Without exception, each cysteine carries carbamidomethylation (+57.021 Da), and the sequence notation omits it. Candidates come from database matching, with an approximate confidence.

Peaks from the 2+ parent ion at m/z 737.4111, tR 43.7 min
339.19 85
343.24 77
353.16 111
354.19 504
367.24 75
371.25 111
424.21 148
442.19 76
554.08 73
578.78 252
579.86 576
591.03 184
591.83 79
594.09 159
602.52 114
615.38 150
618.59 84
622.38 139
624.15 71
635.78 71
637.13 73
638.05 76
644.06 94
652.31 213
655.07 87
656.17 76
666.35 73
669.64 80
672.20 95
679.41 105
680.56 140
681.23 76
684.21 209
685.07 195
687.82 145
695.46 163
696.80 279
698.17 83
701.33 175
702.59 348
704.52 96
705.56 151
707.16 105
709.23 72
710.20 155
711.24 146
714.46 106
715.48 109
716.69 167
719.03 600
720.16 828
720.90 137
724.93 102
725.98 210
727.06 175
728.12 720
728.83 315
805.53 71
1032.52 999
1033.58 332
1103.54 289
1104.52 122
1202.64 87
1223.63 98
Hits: {"VATVAPTDTVLTASK": "near certain"}
Mods: none
Molecular formula: C64H112N16O23
Share of listed intensity explained: 32%
Cleavages seen: 6 of 14
Precursor neutral mass: 1472.808 Da
Fragment annotation:
618.59	y(6)
1032.52	y(10)
1103.54	y(11)
1202.64	y(12)
652.31	y(13)++
687.82	y(14)++
371.25	b(4)
442.19	b(5)
701.33	y(7)-H2O
353.16	b(4)-H2O
424.21	b(5)-H2O
622.38	b(7)-H2O
343.24	a(4)
728.12	precursor-H2O++
1033.58	y(10) isotope
1104.52	y(11) isotope

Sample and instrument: The sample was digested using trypsin. Which fragmentation method? CID. The fragment scans are low resolution (about ±0.5 m/z).